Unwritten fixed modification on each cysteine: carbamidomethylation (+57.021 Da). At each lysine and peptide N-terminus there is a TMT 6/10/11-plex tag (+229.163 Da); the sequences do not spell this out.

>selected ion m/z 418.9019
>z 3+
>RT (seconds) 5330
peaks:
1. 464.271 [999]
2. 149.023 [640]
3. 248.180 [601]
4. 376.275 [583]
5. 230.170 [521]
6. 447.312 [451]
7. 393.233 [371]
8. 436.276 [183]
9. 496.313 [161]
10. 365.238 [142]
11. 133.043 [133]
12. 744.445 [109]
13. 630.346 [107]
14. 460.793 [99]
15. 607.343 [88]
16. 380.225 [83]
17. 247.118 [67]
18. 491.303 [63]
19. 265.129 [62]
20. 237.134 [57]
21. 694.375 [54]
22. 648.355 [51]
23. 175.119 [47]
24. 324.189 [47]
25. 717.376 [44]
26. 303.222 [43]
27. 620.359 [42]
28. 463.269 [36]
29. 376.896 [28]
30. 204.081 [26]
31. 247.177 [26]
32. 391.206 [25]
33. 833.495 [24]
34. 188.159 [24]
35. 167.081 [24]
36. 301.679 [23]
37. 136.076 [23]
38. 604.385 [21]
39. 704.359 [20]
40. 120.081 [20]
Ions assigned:
| m/z | ion |
|---|---|
| 376.275 | y1 |
| 447.312 | y2 |
| 607.343 | y3 |
| 694.375 | y4 |
| 393.233 | b1 |
| 464.271 | b2 |
| 648.355 | b4 |
| 630.346 | b4-18 |
| 365.238 | a1 |
| 436.276 | a2 |
| 620.359 | a4 |
| 133.043 | Imm-C(cam) |
| 136.076 | Imm-Y |
| 230.170 | intact tag |
Proposed peptide: YAPSCAK
Chance of being right: 0.99
Chemical formula: C50[13C]8H93N11[15N]2O15S | Error: -0.4 ppm | Matched intensity: 61% | Protein match: PDZ and LIM domain protein 7 (PDLIM7, Q9NR12) | Position in protein: 337-343 | Species: Homo sapiens | Observed mass: 1253.684 Da | Residues whose order the peaks leave open: none

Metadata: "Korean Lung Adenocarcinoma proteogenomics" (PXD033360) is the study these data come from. The material is from Homo sapiens. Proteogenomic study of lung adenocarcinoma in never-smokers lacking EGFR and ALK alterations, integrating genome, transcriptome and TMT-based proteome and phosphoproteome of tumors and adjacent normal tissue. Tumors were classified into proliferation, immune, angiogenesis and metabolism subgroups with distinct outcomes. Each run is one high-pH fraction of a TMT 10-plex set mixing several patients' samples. Recorded for this sample: material: lung tissue; clinical group: never-smoker lung adenocarcinoma without EGFR or ALK alteration; extract: tryptic peptides, high-pH reversed-phase fraction, global proteome; fraction: 5. Protein cleavage by trypsin. MS instrument: Q Exactive | fragmentation: HCD.